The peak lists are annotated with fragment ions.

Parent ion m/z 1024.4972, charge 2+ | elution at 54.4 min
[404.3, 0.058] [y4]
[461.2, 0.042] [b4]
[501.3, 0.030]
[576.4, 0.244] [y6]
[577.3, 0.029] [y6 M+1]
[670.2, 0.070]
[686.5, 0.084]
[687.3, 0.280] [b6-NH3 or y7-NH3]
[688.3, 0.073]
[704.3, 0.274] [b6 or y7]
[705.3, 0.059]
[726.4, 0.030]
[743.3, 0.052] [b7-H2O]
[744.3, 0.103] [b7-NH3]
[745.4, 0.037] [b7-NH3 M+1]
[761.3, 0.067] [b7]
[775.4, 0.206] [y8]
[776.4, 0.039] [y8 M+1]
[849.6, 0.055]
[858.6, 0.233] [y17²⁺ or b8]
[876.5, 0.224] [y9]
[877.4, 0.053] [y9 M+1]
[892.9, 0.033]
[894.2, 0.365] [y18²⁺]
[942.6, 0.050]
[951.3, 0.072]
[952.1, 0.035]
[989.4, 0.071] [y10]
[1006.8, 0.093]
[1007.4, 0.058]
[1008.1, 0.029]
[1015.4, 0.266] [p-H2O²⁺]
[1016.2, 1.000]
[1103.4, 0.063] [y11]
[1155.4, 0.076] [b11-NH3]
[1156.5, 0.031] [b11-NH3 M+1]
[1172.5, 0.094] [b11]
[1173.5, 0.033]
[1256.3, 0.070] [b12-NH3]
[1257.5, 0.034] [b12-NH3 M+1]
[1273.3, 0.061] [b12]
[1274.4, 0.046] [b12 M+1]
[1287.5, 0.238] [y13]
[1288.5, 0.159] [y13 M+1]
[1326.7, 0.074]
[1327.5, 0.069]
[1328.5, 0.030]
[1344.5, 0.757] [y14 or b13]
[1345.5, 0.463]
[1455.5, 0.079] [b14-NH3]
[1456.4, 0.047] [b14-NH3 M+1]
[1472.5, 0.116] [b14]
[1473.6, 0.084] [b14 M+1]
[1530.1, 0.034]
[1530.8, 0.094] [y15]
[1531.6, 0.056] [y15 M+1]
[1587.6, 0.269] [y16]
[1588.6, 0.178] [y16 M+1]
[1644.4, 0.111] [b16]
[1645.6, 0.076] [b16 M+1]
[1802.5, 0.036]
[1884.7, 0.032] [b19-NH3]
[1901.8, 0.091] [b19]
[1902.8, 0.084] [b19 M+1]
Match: FNAQGWGPSNLTAQGDSAVK (0.99)
Mods: none
Calculated monoisotopic mass: 2046.9759 Da
Mass error: +1.9 ppm
Backbone bonds with an ion: 11 of 19
Stretches of unproven order: F1-N2, A3-Q4, W6-G7, P8-S9, A13-Q14, G15-D16, S17-V19

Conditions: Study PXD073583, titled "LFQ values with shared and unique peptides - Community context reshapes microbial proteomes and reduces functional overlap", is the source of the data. Experimental condition: medium: YCFA medium. The proteins had been digested by trypsin. Precursors were fragmented using CID. Expect fragment mass errors of up to 0.5 m/z.